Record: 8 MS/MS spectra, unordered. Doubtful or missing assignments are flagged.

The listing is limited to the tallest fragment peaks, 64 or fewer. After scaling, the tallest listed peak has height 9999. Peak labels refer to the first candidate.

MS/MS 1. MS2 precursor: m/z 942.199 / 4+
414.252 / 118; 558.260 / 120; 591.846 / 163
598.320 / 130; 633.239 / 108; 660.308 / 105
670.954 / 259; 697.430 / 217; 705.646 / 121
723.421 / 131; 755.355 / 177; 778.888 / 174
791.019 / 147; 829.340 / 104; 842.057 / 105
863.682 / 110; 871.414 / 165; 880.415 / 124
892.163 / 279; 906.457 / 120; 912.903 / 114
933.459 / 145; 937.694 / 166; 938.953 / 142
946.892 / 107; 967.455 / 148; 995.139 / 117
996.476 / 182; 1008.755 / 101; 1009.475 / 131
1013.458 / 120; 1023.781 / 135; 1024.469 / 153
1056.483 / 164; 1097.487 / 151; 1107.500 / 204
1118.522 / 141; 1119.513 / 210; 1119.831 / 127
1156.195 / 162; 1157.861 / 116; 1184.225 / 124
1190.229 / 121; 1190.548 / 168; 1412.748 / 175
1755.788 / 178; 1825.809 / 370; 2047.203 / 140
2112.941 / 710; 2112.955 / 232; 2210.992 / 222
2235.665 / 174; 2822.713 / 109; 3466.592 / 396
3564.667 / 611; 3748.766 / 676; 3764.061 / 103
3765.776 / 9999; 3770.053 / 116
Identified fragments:
y9-18^2: 558.26
y10^2: 660.31
y15^3: 670.95
b6: 697.43
y18^3: 791.02
y19^3: 829.34
y28^4: 892.16
y14^2: 912.90
parent-18^4: 937.69
y8: 996.48
y24^3: 1023.78
y16^2: 1056.48
y17-17^2: 1097.49
y26^3: 1118.52
y27^3: 1156.20
y17: 2210.99
y27: 3466.59
parent: 3765.78
Best candidate: SLVLQRPQTWADC(cam)VTWAC(cam)HHWHTQYSN(deam)NIR - 35% / SLVLQRPQTWADC(cam)VTWAC(cam)HHWHTQYSNN(deam)IR - 35% / SLVLQRPQTWADC(cam)VTWAC(cam)HHWHTQ(deam)YSNNIR - 15%
Protein: Ubiquitin-like modifier-activating enzyme 1 (UBA1, P22314); Location: 694-723; Neutral mass: 3764.767 Da

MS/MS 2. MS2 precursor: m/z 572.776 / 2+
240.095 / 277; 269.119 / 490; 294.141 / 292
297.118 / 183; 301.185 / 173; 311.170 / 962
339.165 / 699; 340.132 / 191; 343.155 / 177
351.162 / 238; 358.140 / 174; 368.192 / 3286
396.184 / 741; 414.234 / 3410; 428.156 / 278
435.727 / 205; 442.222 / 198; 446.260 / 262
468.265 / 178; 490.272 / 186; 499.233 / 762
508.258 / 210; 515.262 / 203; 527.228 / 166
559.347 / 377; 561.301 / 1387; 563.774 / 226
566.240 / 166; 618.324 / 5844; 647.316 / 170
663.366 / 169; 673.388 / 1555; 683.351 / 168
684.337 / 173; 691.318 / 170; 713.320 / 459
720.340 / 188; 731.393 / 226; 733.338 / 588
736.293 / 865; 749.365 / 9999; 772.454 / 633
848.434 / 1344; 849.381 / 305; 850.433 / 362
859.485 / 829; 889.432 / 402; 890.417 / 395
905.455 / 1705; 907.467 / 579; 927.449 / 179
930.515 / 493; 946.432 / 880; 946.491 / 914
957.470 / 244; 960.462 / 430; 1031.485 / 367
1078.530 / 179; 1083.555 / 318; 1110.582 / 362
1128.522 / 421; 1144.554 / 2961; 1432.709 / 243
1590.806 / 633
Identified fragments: no ion series assigned
Best candidate: unknown
Neutral mass: 1143.537 Da

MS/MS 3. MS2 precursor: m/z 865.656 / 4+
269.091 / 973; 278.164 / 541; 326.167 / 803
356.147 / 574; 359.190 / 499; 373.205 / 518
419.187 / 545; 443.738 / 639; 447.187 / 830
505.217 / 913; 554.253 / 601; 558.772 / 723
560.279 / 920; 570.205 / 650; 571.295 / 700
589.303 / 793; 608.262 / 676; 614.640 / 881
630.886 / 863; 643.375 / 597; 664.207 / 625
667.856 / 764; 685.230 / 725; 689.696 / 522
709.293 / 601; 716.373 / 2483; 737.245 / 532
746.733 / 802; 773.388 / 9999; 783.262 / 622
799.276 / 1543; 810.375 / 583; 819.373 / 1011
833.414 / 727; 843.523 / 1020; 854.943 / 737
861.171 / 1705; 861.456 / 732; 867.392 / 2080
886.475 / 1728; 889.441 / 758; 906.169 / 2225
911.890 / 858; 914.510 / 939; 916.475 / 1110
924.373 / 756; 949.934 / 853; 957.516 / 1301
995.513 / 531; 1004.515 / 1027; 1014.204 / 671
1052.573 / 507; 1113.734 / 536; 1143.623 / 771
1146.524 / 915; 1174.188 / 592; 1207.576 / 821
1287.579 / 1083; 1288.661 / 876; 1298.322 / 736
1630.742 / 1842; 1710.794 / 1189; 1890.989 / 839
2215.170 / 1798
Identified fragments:
int. EPE: 356.15
y9^2: 443.74
int. PGYE: 447.19
y5: 560.28
b4: 570.21
b5: 685.23
y7: 716.37
y8: 773.39
b6: 799.28
y9: 886.48
y10: 957.52
b24^2: 1287.58
y23: 2215.17
Best candidate: C(cys)FSIDNPGYEPEVVAVHPGGDTVAIGGVDGNVR - 35%
Neutral mass: 3458.595 Da

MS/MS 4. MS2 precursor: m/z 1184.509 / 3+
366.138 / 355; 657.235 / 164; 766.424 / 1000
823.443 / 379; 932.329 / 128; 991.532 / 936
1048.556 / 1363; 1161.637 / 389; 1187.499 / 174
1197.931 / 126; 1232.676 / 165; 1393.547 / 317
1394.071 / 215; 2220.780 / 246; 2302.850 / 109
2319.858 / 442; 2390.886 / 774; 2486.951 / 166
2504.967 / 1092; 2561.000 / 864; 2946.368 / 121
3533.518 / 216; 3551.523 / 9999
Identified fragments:
y8: 766.42
y9: 823.44
b8: 932.33
y11: 991.53
y12: 1048.56
y13: 1161.64
y14: 1232.68
b26^2: 1393.55
b19: 2220.78
b20: 2319.86
b21: 2390.89
b22-17: 2486.95
b23: 2561.00
parent: 3551.52
Best candidate: DDESC(cam)PDLPHSC(cam)SC(cam)SETNEVALGPAGPP(ox)GGPGLR - 20% / DDESC(cam)PDLPHSC(cam)SC(cam)SETNEVALGPAGPPGGP(ox)GLR - 20%
Neutral mass: 3550.505 Da

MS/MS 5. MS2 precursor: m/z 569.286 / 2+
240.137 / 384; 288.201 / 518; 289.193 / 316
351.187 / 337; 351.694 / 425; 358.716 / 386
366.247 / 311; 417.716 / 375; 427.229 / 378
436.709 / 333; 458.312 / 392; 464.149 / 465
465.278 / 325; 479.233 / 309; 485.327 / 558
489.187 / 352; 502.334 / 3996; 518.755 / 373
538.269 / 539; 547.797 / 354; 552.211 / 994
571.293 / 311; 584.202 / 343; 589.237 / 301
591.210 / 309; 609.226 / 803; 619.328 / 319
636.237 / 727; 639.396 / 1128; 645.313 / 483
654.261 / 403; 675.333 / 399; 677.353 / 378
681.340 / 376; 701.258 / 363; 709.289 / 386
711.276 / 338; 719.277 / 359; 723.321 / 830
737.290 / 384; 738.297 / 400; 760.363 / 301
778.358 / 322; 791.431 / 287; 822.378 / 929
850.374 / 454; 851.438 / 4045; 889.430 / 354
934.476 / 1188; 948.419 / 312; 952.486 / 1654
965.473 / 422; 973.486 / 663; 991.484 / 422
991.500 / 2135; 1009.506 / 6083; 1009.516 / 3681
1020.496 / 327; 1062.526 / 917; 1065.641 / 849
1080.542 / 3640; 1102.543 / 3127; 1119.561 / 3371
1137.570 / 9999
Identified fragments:
y2: 288.20
y4: 502.33
b7: 636.24
y5: 639.40
a8: 709.29
b8-18: 719.28
b8: 737.29
a9: 822.38
b9: 850.37
y7: 851.44
y8-18: 934.48
y8: 952.49
y9-18: 991.50
y9: 1009.51
y10-18: 1062.53
y10: 1080.54
parent: 1137.57
Best candidate: GAGTD(-h2o)DHTLIR - 45% / GAGTDD(-h2o)HTLIR - 45%
Protein: Annexin A5 (ANXA5, P08758); Location: 261-271; Neutral mass: 1136.557 Da

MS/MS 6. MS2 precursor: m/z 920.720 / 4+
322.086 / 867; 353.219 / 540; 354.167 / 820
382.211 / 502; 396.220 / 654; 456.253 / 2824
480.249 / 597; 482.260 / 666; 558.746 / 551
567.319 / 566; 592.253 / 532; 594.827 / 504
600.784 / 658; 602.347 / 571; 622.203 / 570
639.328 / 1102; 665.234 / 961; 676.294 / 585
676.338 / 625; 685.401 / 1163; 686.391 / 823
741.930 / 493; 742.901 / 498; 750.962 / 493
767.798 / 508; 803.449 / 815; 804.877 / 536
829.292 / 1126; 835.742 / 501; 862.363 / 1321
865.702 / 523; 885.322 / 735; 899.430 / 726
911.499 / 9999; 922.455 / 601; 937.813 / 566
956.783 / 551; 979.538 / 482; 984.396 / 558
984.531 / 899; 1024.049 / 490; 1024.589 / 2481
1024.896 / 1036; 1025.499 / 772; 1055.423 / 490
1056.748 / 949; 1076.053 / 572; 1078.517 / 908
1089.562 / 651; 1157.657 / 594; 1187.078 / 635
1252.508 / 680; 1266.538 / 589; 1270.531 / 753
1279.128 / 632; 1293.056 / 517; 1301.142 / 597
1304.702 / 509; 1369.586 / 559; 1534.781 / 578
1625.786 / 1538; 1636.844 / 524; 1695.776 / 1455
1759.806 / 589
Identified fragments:
b2: 322.09
y8^2: 456.25
int. PPTVS: 482.26
b6: 665.23
y6: 685.40
b8: 885.32
y8: 911.50
b9: 984.40
y19-17^2: 984.53
y9: 1024.59
b10: 1055.42
b21-17^2: 1078.52
b12-18: 1252.51
b12: 1270.53
b25^2: 1279.13
y25-17^2: 1304.70
b13: 1369.59
b16: 1695.78
Best candidate: C(cys)VASNAYGVAQSVVNLSVHGPPTVSVLPEGPVWVK - 40%
Neutral mass: 3678.851 Da

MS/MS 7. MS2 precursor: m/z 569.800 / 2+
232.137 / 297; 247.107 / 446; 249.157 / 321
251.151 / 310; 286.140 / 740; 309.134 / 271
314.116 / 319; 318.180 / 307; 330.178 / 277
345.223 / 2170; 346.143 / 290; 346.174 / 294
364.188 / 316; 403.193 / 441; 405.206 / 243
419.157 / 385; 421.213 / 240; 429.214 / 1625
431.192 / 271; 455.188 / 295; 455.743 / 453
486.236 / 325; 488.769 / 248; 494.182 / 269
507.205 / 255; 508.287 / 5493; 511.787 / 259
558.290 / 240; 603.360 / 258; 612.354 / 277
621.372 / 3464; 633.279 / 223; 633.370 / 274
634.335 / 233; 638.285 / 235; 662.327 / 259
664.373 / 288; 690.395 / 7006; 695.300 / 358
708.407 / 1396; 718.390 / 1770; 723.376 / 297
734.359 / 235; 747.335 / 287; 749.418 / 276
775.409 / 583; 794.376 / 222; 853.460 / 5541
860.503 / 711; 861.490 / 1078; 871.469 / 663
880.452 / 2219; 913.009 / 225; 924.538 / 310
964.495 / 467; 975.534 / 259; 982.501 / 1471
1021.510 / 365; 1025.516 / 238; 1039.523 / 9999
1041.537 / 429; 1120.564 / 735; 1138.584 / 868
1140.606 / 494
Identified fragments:
y2: 232.14
b3: 286.14
y3: 345.22
int. YS(-h2o)L: 346.17
int. GEYS(-h2o): 419.16
b4-18: 431.19
y4: 508.29
y5: 621.37
y6: 690.40
b7: 794.38
y7: 853.46
y8: 982.50
y9-18: 1021.51
y9: 1039.52
parent: 1138.58
Best candidate: VGEYS(-h2o)LYIGR - 85%
PTMs: dehydration on S5; Cleavages seen: 8 of 9; Protein: Serum amyloid P-component (APCS, P02743); Location: 87-96; Neutral mass: 1137.585 Da

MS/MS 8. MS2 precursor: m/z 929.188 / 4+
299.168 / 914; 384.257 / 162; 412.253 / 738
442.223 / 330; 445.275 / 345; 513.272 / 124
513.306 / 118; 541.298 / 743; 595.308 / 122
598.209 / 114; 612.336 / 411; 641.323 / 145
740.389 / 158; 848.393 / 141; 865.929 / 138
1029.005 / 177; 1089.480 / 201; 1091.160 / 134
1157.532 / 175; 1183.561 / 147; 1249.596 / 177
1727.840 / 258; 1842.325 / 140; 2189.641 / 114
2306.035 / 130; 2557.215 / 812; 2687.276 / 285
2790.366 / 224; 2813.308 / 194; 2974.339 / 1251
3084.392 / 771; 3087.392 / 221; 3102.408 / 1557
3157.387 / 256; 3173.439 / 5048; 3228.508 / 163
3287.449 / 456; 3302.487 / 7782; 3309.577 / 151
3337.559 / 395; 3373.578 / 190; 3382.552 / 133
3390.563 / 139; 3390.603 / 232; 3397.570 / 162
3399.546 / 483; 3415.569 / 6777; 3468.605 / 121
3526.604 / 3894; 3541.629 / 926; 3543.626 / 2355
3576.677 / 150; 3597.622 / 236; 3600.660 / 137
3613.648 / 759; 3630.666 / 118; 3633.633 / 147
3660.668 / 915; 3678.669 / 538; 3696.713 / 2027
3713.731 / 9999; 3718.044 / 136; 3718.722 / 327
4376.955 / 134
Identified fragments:
b3: 299.17
b4: 412.25
y4: 445.28
a5: 513.31
b5: 541.30
b6-17: 595.31
b6: 612.34
b7: 740.39
y7: 848.39
y18^2: 1029.01
b10: 1157.53
y11: 1249.60
y15: 1727.84
y22: 2557.22
y25: 2974.34
y26-18: 3084.39
y26: 3102.41
y27: 3173.44
y28: 3302.49
b29: 3382.55
y29-18: 3397.57
y29: 3415.57
y30-17: 3526.60
y30: 3543.63
y31-17: 3597.62
parent: 3713.73
Best candidate: VAQLEAQC(cam)QEPC(cam)KDTVQ(deam)IHDITGKDC(cam)QDIANK - 85%
PTMs: carbamidomethylation on C8, carbamidomethylation on C12, deamidation on Q17 and carbamidomethylation on C26; Cleavages seen: 13 of 31; Protein: Fibrinogen gamma chain (FGG, P02679); Location: 154-185; Neutral mass: 3712.723 Da

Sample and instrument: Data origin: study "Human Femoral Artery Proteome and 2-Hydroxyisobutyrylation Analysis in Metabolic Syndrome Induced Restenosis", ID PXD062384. Taxon: Homo sapiens. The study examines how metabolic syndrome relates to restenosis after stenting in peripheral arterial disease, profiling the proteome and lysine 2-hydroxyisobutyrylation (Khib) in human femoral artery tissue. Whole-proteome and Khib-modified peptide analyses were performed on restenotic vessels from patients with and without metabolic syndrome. Protein digestion was performed with trypsin. The data come from timsTOF Pro. Charge deconvolution was applied to those fragments whose charge was readable.